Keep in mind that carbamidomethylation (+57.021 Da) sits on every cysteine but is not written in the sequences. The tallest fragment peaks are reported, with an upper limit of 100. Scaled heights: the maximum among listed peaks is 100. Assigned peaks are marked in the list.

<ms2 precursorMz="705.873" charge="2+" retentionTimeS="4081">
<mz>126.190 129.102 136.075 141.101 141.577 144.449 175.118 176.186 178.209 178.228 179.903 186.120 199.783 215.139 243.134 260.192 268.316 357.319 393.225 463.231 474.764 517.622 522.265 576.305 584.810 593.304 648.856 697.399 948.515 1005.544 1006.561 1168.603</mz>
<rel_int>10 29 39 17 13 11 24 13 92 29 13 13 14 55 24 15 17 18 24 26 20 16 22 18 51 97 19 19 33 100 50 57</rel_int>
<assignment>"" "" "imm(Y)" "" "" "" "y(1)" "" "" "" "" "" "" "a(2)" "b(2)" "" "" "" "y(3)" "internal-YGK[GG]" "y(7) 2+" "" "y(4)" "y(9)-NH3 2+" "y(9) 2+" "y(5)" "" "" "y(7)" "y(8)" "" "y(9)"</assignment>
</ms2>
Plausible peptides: {"ELYGK[GG]IAEAFR": "secure"}
Mods: a diglycine remnant of ubiquitin on K5 | Elemental formula: C64H99N17O19 | Calculated mass: 1409.7303 Da | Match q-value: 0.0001 | Taxon: Homo sapiens | Residues the ladder does not order: E1-L2, K5-I6, A9-F10

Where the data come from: Sample: Homo sapiens. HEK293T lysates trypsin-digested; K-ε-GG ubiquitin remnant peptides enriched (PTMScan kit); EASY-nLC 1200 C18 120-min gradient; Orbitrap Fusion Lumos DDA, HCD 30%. Experimental condition: strain: HEK293T; material: cells; genotype: mysterin RING finger mutant (H4014N) overexpression; extract: K-ε-GG ubiquitin remnant peptide enrichment. Peptides were produced with trypsin as the protease. Measured on Orbitrap Fusion Lumos (HCD).